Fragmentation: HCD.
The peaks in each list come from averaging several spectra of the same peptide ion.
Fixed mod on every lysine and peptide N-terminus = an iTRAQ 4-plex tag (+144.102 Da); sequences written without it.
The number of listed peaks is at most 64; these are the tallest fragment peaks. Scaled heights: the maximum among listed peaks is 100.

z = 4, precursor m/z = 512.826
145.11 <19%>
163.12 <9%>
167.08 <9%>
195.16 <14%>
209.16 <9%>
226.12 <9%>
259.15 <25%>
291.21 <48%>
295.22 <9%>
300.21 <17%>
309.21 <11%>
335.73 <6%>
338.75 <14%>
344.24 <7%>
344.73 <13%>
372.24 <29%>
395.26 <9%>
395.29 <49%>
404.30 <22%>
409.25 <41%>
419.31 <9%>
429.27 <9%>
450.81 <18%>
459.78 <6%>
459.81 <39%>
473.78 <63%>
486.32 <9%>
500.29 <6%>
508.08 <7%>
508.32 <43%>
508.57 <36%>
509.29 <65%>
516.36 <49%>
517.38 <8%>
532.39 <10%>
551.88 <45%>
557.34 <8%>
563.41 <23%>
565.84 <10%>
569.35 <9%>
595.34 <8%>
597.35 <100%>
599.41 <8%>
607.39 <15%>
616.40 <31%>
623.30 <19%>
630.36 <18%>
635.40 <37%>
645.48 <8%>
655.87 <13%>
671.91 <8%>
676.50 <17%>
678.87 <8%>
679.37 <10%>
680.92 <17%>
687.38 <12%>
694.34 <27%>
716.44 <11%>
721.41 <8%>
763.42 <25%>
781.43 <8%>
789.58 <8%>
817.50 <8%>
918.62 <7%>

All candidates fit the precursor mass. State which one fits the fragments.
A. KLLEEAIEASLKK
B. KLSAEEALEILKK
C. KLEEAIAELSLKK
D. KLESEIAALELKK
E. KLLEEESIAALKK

B, peptide KLSAEEALEILKK. Ion types: b and y; matched: 5 for A, 22 for B, 5 for C, 8 for D and 5 for E.

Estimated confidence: confident
Peak identities: 145.11 is tag ion; 209.16 is b1 2+; 291.21 is y1; 300.21 is b3-H2O 2+; 309.21 is b3 2+; 335.73 is b4-H2O 2+; 338.75 is y3 2+; 344.73 is b4 2+; 395.29 is y4 2+; 409.25 is b5 2+; 450.81 is y5-H2O 2+; 459.81 is y5 2+; 473.78 is b6 2+; 500.29 is b7-H2O 2+; 508.32 is parent-H2O 4+; 508.57 is parent-NH3 4+; 509.29 is b7 2+; 516.36 is y6 2+; 551.88 is y7 2+; 563.41 is y2; 565.84 is b8 2+; 599.41 is b3-H2O; 607.39 is y8-H2O 2+; 616.40 is y8 2+; 630.36 is b9 2+; 671.91 is y9-H2O 2+; 676.50 is y3; 680.92 is y9 2+; 716.44 is y10 2+; 789.58 is y4; 817.50 is b5; 918.62 is y5